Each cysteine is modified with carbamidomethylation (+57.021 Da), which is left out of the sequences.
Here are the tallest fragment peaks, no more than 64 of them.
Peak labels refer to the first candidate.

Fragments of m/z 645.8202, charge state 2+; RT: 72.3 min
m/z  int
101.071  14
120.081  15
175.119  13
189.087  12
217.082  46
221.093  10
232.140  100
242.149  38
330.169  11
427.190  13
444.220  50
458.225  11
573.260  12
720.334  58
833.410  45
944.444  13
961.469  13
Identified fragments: 101.071 Imm-Q, 120.081 Imm-F, 175.119 y1, 189.087 a2, 217.082 b2, 232.140 y2, 242.149 internal-IQ, 330.169 b3, 427.190 y4-NH3, 444.220 y4, 458.225 b4, 573.260 y5, 720.334 y6, 833.410 y7, 944.444 y8-NH3, 961.469 y8
Peptide matches:
* TDIQIFEPDGR: 99%
Elemental formula: C56H87N15O20 | Theoretical neutral mass: 1289.6252 Da | Precursor mass error: +0.5 ppm | Share of listed intensity explained: 98% | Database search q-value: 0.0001 | Observed mass: 1289.626 Da | Residues the ladder does not order: T1-D2, P8-D9

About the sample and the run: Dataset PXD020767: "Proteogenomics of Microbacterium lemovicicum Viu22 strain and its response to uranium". The sample was prepared from Microbacterium sp. LEw-1055. Shotgun proteomics of the bacterium Microbacterium lemovicicum Viu22 exposed to 10 µM uranyl nitrate versus an untreated control, sampled at 30 min, 4 h and 24 h. Proteins were identified against a database derived from the strain's complete genome. The sample: strain: Viu22. Proteolysis was carried out with trypsin. The data come from Q Exactive HF.